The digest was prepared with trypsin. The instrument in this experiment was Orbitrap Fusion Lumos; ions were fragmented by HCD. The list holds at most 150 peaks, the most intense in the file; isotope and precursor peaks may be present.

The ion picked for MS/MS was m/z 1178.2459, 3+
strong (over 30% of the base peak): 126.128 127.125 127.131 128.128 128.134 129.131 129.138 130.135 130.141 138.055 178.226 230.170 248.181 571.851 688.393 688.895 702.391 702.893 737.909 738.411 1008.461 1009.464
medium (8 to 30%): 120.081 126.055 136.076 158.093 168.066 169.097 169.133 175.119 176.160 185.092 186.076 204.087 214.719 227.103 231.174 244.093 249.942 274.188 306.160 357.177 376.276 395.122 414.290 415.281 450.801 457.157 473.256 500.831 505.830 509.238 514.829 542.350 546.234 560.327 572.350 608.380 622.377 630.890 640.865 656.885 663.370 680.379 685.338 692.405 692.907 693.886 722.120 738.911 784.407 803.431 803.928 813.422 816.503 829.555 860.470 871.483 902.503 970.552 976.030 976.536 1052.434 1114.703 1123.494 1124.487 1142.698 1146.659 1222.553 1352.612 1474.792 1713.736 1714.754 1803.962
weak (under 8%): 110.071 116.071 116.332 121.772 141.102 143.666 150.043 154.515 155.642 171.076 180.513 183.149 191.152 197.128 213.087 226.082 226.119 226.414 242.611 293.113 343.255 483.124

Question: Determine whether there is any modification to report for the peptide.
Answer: Yes, specifically a TMT 6/10/11-plex tag on the N-terminus, a TMT 6/10/11-plex tag on K2 and carbamidomethylation on C8.

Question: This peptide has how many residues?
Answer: A total of 26 residues.

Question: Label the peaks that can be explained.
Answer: [(175.12, "y1"), (306.16, "y2"), (1008.46, "y8"), (1123.49, "y9"), (1222.55, "y10"), (343.26, "b1"), (829.56, "b3"), (415.28, "b3++"), (450.80, "b4++"), (514.83, "b5++"), (1142.70, "b6"), (571.85, "b6++"), (622.38, "b7++"), (702.39, "b8++"), (737.91, "b9++"), (803.43, "b10++"), (158.09, "y1-NH3"), (546.23, "y4-NH3"), (505.83, "b5-H2O++"), (1114.70, "a6"), (120.08, "F immonium"), (230.17, "whole tag"), (126.13, "reporter ion"), (127.13, "reporter ion"), (127.13, "reporter ion"), (128.13, "reporter ion"), (128.13, "reporter ion"), (129.13, "reporter ion"), (129.14, "reporter ion"), (130.14, "reporter ion"), (130.14, "reporter ion"), (231.17, "whole tag 13C"), (572.35, "b6++ 13C"), (702.89, "b8++ 13C"), (738.41, "b9++ 13C"), (738.91, "b9++ 13C2"), (803.93, "b10++ 13C"), (1009.46, "y8 13C")]

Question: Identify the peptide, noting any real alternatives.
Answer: {"[+229.1629]-LK[+229.1629]EAQNTC[+57.0215]AMLTTFNEVDMSNIQEMR": "99%"}

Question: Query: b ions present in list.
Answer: b1, b3, b4, b5, b6, b7, b8, b9 and b10.

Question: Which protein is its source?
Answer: Dihydrolipoyllysine-residue succinyltransferase component of 2-oxoglutarate dehydrogenase complex, mitochondrial (Dlst, Q9D2G2), residues 239 to 264.